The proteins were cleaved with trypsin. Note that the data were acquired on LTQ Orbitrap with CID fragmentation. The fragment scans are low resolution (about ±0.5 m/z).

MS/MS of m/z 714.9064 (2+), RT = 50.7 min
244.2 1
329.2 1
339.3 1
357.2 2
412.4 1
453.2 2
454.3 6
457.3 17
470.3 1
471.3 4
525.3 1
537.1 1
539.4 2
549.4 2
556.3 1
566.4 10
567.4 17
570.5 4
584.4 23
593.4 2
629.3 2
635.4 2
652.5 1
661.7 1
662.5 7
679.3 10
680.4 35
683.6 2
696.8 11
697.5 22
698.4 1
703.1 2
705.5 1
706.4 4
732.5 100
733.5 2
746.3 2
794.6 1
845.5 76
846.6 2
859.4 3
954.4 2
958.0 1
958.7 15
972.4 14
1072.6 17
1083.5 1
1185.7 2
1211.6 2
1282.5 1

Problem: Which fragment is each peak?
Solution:
y7: 635.4
y8 +P: 732.5
y9 +I: 845.5
y10 +I: 958.7
y11 +N: 1072.6
y12 +L: 1185.7
b3 +TAA: 244.2
b4 +L: 357.2
b5 +N: 471.3
b6 +I: 584.4
b7 +I: 697.5
b4-H2O: 339.3
b5-H2O: 453.2
b5-NH3: 454.3
b6-H2O: 566.4
b6-NH3: 567.4
b7-H2O: 679.3
b7-NH3: 680.4
b7 iso1: 698.4
y8 iso1: 733.5
y9 iso1: 846.6

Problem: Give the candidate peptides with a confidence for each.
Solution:
1) TAALNIIPSTTGAAK (99%)

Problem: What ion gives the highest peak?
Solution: The signal at m/z 732.5 corresponds to y8, namely the last 8 residues (PSTTGAAK), charge 1+.